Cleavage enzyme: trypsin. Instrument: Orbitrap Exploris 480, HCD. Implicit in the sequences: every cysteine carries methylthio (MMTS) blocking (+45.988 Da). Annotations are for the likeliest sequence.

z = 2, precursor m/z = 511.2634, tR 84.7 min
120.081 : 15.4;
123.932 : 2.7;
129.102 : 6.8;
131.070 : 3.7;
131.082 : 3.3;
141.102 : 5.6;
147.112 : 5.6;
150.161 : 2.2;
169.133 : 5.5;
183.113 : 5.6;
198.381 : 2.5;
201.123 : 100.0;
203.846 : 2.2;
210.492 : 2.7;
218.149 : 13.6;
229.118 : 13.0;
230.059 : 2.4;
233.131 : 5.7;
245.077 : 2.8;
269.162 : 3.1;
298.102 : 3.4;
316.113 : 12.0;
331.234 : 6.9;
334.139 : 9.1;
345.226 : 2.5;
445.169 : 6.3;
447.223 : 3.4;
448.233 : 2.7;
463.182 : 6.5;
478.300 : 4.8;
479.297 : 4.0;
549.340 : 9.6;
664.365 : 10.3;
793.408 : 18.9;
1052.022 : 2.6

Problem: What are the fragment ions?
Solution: imm(F) at 120.081; y1-H2O at 129.102; y1 at 147.112; a2 at 201.123; y2 at 218.149; b2 at 229.118; int ED at 245.077; int EDA-H2O at 298.102; int EDA at 316.113; y3 at 331.234; int DAF at 334.139; int DAFI at 447.223; int EDAF at 463.182; y4 at 478.300; y5 at 549.340; y6 at 664.365; y7 at 793.408

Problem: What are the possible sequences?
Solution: DLEDAFIAK (confidence 0.99)

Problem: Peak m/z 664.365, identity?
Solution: m/z 664.365 represents y6, namely the last 6 residues (DAFIAK), charge 1+.

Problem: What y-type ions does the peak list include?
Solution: y1, y2, y3, y4, y5, y6 and y7.

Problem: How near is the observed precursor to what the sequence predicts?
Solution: Theoretical m/z = 511.2637, thus error = -0.5 ppm.

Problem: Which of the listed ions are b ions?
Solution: b2.